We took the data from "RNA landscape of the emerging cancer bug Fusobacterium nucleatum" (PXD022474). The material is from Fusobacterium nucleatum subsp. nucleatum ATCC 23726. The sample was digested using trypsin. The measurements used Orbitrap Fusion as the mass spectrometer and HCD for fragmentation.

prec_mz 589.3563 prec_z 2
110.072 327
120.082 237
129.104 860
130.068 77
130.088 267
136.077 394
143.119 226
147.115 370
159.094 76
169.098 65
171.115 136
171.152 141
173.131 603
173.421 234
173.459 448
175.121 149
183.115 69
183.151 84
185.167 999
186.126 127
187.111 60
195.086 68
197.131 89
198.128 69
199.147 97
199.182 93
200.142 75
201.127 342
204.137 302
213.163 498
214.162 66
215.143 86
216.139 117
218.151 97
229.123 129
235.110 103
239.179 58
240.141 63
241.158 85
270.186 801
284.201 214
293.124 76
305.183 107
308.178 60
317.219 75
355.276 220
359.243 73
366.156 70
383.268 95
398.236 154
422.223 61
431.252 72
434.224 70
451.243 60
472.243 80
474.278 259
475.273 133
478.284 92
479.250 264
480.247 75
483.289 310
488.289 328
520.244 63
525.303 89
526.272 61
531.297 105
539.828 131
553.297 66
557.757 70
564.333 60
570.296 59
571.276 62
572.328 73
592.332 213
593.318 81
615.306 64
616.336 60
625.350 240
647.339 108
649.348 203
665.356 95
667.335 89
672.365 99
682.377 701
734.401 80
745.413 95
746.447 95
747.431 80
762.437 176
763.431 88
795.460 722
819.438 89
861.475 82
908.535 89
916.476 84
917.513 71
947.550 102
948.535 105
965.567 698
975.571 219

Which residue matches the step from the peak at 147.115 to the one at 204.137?
The interval measures 57.022 and matches glycine (G), residue mass 57.021.

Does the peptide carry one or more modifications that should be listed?
No, there is none to report.

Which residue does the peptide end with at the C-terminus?
K (lysine).

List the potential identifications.
VLGILGHGNIGK
Probability: 99%

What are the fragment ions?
{"110.072": "Imm-H", "129.104": "y1-H2O", "130.088": "y1-NH3", "143.119": "internal LG-CO", "147.115": "y1", "171.115": "internal LG", "185.167": "a2", "186.126": "y2-H2O", "187.111": "y2-NH3", "204.137": "y2", "213.163": "b2", "270.186": "b3", "284.201": "internal LGI", "308.178": "internal LGH", "317.219": "y3", "355.276": "a4", "366.156": "internal GHGN", "383.268": "b4", "398.236": "y8 2+", "422.223": "internal HGNI", "431.252": "b9 2+", "483.289": "y10 2+", "488.289": "y5", "539.828": "y11 2+", "625.350": "y6", "665.356": "y7-NH3", "682.377": "y7", "795.460": "y8", "908.535": "y9", "948.535": "y10-NH3", "965.567": "y10"}